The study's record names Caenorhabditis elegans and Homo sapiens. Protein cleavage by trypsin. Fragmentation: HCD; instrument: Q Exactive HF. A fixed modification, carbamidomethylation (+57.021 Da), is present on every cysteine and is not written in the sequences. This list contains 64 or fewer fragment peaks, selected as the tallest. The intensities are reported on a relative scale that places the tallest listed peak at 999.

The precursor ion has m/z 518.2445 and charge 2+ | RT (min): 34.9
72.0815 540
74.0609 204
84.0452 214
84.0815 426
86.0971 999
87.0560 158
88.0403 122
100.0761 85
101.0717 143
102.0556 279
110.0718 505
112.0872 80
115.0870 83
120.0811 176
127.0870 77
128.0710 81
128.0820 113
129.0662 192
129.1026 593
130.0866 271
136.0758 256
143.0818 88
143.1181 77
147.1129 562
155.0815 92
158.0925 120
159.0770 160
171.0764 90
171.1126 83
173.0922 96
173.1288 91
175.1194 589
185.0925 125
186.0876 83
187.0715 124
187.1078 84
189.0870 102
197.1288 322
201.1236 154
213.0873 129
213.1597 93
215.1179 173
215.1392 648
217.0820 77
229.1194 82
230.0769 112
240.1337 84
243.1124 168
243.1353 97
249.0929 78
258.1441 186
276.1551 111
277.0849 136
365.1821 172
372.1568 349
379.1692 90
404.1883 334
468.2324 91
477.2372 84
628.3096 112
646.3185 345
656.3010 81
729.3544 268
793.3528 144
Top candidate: EIM(+15.99)ELNDR
Probability: 95%
Modified residues: oxidation on M3 | Calculated monoisotopic mass: 1034.4703 Da | Mass error: +4.0 ppm | Explained intensity: 38% | Backbone bonds with an ion: 4 of 7 | Protein: Intermediate filament protein ifa-2 (mua-6, O02365) | Residues: 74-81
Peak labels:
72.0815 540 none
74.0609 204 none
84.0452 214 immonium E-H2O
84.0815 426 none
86.0971 999 immonium L/I
87.0560 158 immonium N
88.0403 122 immonium D
100.0761 85 none
101.0717 143 none
102.0556 279 a1
110.0718 505 none
112.0872 80 immonium R-NH3
115.0870 83 none
120.0811 176 none
127.0870 77 none
128.0710 81 none
128.0820 113 none
129.0662 192 none
129.1026 593 none
130.0866 271 none
136.0758 256 none
143.0818 88 none
143.1181 77 none
147.1129 562 none
155.0815 92 none
158.0925 120 y1-NH3
159.0770 160 none
171.0764 90 none
171.1126 83 none
173.0922 96 none
173.1288 91 none
175.1194 589 y1
185.0925 125 none
186.0876 83 none
187.0715 124 none
187.1078 84 none
189.0870 102 none
197.1288 322 none
201.1236 154 none
213.0873 129 none
213.1597 93 none
215.1179 173 none
215.1392 648 a2
217.0820 77 none
229.1194 82 none
230.0769 112 none
240.1337 84 none
243.1124 168 none
243.1353 97 b2
249.0929 78 none
258.1441 186 none
276.1551 111 none
277.0849 136 none
365.1821 172 none
372.1568 349 b3-H2O
379.1692 90 none
404.1883 334 y3
468.2324 91 none
477.2372 84 none
628.3096 112 y5-H2O
646.3185 345 y5
656.3010 81 none
729.3544 268 y6-CH4SO
793.3528 144 y6